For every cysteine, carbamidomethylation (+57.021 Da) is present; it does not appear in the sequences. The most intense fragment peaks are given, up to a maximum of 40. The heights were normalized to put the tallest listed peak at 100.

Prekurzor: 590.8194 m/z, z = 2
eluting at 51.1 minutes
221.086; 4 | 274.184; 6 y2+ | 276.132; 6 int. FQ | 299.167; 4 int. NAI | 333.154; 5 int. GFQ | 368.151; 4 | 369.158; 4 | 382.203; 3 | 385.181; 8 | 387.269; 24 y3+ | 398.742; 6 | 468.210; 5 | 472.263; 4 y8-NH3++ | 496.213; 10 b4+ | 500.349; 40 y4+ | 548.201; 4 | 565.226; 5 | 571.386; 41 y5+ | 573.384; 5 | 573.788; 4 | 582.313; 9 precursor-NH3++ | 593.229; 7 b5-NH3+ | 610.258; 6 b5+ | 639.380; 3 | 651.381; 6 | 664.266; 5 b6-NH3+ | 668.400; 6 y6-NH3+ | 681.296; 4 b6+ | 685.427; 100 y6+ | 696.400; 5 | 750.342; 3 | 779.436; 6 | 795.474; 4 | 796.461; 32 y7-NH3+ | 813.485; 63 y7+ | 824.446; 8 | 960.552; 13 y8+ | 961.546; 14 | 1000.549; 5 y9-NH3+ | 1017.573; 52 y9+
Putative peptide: YGFQNAILVR
Confidence in the match: low
Also possible: YGFQNALIVR [low]
Neutral mass: 1179.624 Da

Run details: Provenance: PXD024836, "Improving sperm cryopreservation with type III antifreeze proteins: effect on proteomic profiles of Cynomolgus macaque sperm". Sample conditions: organism: Macaca fascicularis; material: sperm. Digestion enzyme: trypsin. Spectra from timsTOF Pro.